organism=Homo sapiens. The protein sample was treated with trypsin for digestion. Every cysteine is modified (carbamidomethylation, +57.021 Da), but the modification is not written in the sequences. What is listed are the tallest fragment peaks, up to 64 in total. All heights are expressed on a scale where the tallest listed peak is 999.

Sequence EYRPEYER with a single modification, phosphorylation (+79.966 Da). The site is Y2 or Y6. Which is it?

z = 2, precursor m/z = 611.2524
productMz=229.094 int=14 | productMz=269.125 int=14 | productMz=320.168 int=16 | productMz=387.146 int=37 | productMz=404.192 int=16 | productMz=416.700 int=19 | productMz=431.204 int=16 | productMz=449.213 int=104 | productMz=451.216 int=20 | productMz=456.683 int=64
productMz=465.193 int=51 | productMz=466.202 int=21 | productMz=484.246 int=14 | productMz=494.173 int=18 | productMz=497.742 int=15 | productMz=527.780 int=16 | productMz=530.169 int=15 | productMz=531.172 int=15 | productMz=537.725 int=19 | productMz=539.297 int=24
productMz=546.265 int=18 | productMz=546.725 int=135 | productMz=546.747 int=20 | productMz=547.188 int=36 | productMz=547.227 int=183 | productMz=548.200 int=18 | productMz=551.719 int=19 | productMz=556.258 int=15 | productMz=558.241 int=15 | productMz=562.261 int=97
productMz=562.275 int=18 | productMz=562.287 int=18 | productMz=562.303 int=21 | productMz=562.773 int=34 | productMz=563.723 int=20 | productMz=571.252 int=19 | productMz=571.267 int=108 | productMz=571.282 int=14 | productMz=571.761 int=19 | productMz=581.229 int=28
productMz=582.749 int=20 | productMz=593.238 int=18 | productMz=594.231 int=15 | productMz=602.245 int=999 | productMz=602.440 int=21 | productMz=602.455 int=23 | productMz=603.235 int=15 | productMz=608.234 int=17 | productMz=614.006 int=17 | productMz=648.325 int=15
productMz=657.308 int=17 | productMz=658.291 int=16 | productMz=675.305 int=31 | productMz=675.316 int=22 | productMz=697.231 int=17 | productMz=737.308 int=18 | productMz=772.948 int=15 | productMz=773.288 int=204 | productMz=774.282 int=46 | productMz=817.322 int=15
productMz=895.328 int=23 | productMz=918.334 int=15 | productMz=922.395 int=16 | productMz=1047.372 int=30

Y6, not Y2, is consistent with y(5)^2 at 387.146, y(6)^2 at 465.193 and y(5) at 773.288. Result: site Y6, EYRPEY(ph)ER.

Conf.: 0.99
Explained peaks:
320.168	internal-YR
387.146	y(5)^2
431.204	b(3)-H2O
449.213	b(3)
456.683	y(6)-NH3^2
465.193	y(6)^2
530.169	y(3)-NH3
537.725	y(7)-H2O^2
546.265	b(4)
546.725	y(7)^2
547.188	y(3)
547.227	y(7)^2 13C
562.261	parent-H3PO4^2
602.245	parent-H2O^2
675.305	b(5)
773.288	y(5)
918.334	b(6)
1047.372	b(7)